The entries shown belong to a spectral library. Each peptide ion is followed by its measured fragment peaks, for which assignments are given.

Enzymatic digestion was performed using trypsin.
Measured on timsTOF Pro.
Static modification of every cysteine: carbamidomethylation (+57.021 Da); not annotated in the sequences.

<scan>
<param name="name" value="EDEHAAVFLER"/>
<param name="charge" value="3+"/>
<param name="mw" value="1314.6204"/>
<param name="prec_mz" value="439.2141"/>
<mz_values>227.106 255.149 267.106 269.124 304.166 335.076 347.111 392.099 392.183 417.242 417.254 418.237 447.155 453.173 465.176 466.172 474.290 483.179 493.163 495.172 511.182 514.087 536.203 554.221 555.227 564.208 564.314 582.216 586.285 607.246 608.225 625.256 632.245 635.241 661.225 663.371 664.379 734.420 735.313 779.175</mz_values>
<intensity_values>1527 2200 1731 1813 1630 1181 2097 1752 1283 1792 1569 1202 1323 1426 2301 1059 1588 2261 5620 1466 1120 1772 1304 1039 1161 6904 10000 3728 1323 1059 1059 1630 1487 4338 1141 1466 1772 1283 1161 1242</intensity_values>
<ion>"" "" "" "" "y_2" "" "" "" "" "y_3" "" "" "" "DEHA internal" "" "" "" "" "b_4-H2O" "" "b_4" "" "" "a_5" "" "b_5-H2O" "y_4" "b_5" "" "" "" "" "" "b_6-H2O" "" "y_5" "" "y_6" "" ""</ion>
</scan>
P(correct): 99%